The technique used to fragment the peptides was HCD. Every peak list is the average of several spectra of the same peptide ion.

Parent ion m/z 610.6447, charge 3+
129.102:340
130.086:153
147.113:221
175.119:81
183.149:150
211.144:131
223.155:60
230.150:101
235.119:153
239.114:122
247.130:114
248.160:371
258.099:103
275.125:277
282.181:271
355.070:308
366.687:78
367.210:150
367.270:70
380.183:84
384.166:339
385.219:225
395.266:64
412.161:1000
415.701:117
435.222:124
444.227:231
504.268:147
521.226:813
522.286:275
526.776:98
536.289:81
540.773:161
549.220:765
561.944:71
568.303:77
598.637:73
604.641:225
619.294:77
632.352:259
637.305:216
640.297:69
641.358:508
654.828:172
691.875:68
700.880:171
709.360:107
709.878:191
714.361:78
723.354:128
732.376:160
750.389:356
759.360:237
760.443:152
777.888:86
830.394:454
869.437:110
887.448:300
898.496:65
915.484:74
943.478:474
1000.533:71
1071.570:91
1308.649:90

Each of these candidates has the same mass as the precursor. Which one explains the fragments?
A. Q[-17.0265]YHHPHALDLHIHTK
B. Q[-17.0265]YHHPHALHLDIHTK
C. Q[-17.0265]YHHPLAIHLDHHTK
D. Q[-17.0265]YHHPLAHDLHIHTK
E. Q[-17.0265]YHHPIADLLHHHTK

C, which is Q[-17.0265]YHHPLAIHLDHHTK. The matched b and y ions number 8 for A, 8 for B, 22 for C, 15 for D and 18 for E.

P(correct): 0.99
Ion assignments: 147.113: y1; 248.160: y2; 385.219: y3; 637.305: y5; 750.389: y6; 887.448: y7; 444.227: y7(2+); 1000.533: y8; 1071.570: y9; 536.289: y9(2+); 641.358: y11(2+); 412.161: b3; 549.220: b4; 759.360: b6; 380.183: b6(2+); 830.394: b7; 415.701: b7(2+); 943.478: b8; 540.773: b9(2+); 1308.649: b11; 654.828: b11(2+); 723.354: b12(2+); 129.102: y1-H2O; 130.086: y1-NH3; 230.150: y2-H2O; 367.210: y3-H2O; 504.268: y4-H2O; 619.294: y5-H2O; 732.376: y6-H2O; 869.437: y7-H2O; 435.222: y7-H2O(2+); 632.352: y11-H2O(2+); 700.880: y12-H2O(2+); 384.166: a3; 521.226: a4; 915.484: a8; 604.641: prec-H2O(3+); 183.149: int(PL-CO); 211.144: int(PL); 235.119: int(HP); 239.114: int(HT); 247.130: int(HH-CO); 275.125: int(HH); 282.181: int(PLA); 395.266: int(PLAI)